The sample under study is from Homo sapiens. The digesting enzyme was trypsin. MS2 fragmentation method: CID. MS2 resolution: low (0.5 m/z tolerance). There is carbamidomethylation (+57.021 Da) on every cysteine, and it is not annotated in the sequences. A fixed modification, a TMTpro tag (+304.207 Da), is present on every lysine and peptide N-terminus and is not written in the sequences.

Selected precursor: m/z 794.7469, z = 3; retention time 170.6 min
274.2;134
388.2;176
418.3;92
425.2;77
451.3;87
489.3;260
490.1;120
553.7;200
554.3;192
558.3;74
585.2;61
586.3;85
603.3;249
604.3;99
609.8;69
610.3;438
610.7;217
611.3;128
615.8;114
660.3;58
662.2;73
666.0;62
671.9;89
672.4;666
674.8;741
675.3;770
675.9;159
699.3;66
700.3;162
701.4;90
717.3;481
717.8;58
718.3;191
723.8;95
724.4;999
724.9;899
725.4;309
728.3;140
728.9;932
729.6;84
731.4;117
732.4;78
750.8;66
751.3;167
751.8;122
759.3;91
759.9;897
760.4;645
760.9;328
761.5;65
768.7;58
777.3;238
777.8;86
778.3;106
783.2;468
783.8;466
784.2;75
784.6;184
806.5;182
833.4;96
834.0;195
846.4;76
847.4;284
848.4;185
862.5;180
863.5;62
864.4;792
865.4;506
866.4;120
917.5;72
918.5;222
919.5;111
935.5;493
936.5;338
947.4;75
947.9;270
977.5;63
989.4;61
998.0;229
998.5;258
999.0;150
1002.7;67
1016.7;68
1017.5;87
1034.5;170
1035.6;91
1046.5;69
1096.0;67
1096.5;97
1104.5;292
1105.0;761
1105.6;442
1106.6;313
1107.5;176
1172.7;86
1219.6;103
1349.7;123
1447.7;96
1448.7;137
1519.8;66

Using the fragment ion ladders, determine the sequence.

With a charge of 3+, the precursor at m/z 794.7469 amounts to 2381.219 Da as a neutral molecule.

The y series is read from the C-terminus and starts from water plus a proton (19.018):
y2 274.2: +255.2 = maybe R + V; order not shown
y3 388.2: +114.0 = N
y4 489.3: +101.1 = T
y5 603.3: +114.0 = N
y6 717.3: +114.0 = N
y7 864.4: +147.1 = F
y8 935.5: +71.1 = A
y9 1034.5: +99.0 = V
Subtracting the last y ion from MH+: 1347.7 = a stretch that the mass alone does not identify

b ladder, read from the N-terminal end, beginning with a proton (1.007):
b1 418.3: +417.3 = L/I with the terminal +304.21
b3 660.3: +242.0 = maybe E + L/I, or N + Q; order not shown
b4 731.4: +71.1 = A
b5 862.5: +131.1 = M
b6 977.5: +115.0 = D
b8 1219.6: +242.1 = maybe E + L/I, or N + Q; order not shown
b10 1447.7: +228.1 = maybe D + L/I, or E + V, or M + P, or N + N; order not shown

Joining the ladders at b 1219.6 and y 1034.5: 129.1 = E

From these steps alone: L[242.0 Da]AMD[242.1 Da]EVAFNNTN[255.2 Da]. I and L are not distinguished.

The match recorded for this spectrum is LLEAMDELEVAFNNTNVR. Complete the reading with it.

The gap of 242.0 is LE, calculated 242.127.
The gap of 242.1 is EL, calculated 242.127.
The gap of 255.2 is VR, calculated 255.170.
Its calculated mass is 2381.222 Da, and the precursor gives 2381.219.

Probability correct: 0.99
Peak identities:
- y2, 274.2
- y3, 388.2
- y4, 489.3
- y5, 603.3
- y6, 717.3
- y7, 864.4
- y8, 935.5
- y9, 1034.5
- b1, 418.3
- b3, 660.3
- b4, 731.4
- b5, 862.5
- b6, 977.5
- b8, 1219.6
- b9++, 675.3
- b10, 1447.7
- b10++, 724.4
- b11++, 759.9
- b12++, 833.4
- b14++, 947.9
- b15++, 998.5
- b17++, 1105.0
- y5-H2O, 585.2
- y5-NH3, 586.3
- y6-H2O, 699.3
- y6-NH3, 700.3
- y7-H2O, 846.4
- y7-NH3, 847.4
- y9-NH3, 1017.5
- b9-H2O++, 666.0
- b11-H2O++, 750.8
- y5 isotope, 604.3
- y6-NH3 isotope, 701.4
- y7-NH3 isotope, 848.4
- b5 isotope, 863.5
- y7 isotope, 865.4
- y8 isotope, 936.5
- y9 isotope, 1035.6